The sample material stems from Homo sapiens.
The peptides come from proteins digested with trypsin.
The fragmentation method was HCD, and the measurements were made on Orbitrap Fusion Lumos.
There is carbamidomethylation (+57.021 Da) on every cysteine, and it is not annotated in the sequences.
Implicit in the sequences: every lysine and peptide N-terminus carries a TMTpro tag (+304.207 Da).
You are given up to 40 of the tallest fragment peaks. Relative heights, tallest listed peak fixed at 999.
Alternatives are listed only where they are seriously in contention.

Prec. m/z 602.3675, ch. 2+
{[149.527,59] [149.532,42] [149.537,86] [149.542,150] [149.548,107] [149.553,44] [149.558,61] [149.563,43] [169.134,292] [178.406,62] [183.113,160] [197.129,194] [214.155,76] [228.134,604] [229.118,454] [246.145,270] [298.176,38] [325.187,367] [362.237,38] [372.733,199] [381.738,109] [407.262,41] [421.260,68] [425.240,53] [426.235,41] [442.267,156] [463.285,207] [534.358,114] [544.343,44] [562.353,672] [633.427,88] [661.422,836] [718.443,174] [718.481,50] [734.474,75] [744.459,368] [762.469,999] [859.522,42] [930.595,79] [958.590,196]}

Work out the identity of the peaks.
169.13 internal PV-CO | 197.13 internal PV | 228.13 y2-H2O | 229.12 y2-NH3 | 246.15 y2 | 298.18 internal VTP | 325.19 internal PVQ | 362.24 b1 | 425.24 y4-NH3 | 426.24 internal TPVQ | 442.27 y4 | 463.29 b2 | 534.36 a3 | 544.34 b3-H2O | 562.35 b3 | 633.43 a4 | 661.42 b4 | 734.47 a5 | 744.46 b5-H2O | 762.47 b5 | 859.52 b6 | 930.60 a7 | 958.59 b7

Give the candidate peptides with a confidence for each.
1) GTVVTPVQV 99%

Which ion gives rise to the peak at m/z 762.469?
m/z 762.469 is identified as b5, representing the first 5 residues (GTVVT), charge 1+.

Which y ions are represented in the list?
y2 and y4.

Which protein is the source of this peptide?
RNA-binding protein 33 (RBM33, Q96EV2), residues 393 to 401.

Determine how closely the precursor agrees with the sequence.
The computed m/z is 602.3670; the error is therefore +0.8 ppm.